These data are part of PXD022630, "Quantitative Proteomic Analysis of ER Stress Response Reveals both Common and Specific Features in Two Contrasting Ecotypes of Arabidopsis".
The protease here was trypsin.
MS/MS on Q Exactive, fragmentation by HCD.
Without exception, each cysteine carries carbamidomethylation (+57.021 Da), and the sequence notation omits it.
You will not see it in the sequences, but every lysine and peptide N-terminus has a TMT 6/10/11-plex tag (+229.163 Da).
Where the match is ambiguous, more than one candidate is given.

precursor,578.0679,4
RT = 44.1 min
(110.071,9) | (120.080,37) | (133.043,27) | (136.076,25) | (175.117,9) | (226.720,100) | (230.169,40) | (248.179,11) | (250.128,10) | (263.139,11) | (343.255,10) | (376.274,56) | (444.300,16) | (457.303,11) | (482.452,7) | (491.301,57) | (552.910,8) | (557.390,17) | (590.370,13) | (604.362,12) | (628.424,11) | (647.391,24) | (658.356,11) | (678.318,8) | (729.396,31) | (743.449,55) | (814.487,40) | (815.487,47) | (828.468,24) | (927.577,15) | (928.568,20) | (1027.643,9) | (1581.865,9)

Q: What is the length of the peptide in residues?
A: 17 residues long.

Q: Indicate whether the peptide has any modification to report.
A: No, none.

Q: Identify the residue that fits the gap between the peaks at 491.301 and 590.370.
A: The difference is 99.069, which corresponds to valine (V), residue mass 99.068.

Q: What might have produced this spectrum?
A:
1. LTLADALVYACNQGVDK (confident)

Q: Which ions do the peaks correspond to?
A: {"imm(C(cam))": 133.043, "imm(Y)": 136.076, "cleaved tag": 230.169, "internal-VY": 263.139, "b1": 343.255, "y1": 376.274, "b2": 444.300, "y2": 491.301, "b3": 557.390, "y3": 590.370, "b4": 628.424, "y4": 647.391, "b5": 743.449, "b6": 814.487, "b7": 927.577}

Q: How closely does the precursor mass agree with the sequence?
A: The theoretical m/z is 578.0698, which gives an error of -3.4 ppm.

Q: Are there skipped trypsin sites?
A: No missed sites.

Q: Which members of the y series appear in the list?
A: y1, y2, y3 and y4.

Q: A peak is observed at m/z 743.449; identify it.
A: m/z 743.449: b5, the first 5 residues (LTLAD), charge 1+.